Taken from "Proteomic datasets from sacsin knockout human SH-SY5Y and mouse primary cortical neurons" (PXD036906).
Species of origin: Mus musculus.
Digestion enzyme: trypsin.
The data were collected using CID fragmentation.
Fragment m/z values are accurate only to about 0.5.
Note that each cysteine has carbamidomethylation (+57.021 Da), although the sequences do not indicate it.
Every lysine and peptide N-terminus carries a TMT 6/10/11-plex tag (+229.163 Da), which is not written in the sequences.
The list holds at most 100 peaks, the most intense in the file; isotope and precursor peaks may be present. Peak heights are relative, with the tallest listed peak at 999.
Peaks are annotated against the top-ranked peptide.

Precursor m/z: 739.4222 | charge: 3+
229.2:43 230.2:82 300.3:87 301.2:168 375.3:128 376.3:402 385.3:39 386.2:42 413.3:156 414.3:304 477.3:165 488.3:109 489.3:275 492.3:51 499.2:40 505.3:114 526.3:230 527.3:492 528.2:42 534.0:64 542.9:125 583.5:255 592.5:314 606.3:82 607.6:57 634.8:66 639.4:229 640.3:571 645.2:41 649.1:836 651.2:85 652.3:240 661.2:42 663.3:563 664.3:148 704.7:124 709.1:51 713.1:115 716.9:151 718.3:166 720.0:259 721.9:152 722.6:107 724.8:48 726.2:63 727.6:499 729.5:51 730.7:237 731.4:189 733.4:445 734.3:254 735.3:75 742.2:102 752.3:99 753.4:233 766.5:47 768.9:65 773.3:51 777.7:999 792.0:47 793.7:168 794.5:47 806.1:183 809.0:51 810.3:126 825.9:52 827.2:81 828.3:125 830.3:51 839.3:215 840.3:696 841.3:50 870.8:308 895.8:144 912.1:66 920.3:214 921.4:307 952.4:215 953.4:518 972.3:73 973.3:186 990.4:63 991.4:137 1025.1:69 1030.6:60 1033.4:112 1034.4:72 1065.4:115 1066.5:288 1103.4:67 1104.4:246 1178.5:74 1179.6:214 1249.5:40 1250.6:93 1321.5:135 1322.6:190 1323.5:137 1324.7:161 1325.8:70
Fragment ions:
301.2: b1
376.3: y1
386.2: a2
414.3: b2
477.3: y2
492.3: b7(2+)
499.2: a3
527.3: b3
528.2: b3 isotope
542.9: b8(2+)
583.5: b9-H2O(2+)
592.5: b9(2+)
606.3: y3
649.1: b10(2+)
663.3: y4
664.3: y4 isotope
733.4: parent-H2O(3+)
742.2: b11(2+) or y11-H2O(2+)
777.7: b12(2+)
806.1: b13(2+)
828.3: b6-H2O
870.8: b14(2+)
912.1: b15-H2O(2+)
920.3: y6
921.4: b15(2+)
1033.4: y7
1034.4: y7 isotope
1066.5: b8-H2O
Putative peptide: ALLSTMHTVLWAGETK
Reliability: very high
Close rivals: -
Theoretical neutral mass: 2215.2441 Da
Explained intensity: 41%
Backbone bonds with an ion: 11 of 15
Species: Mus musculus
Precursor neutral mass: 2215.245 Da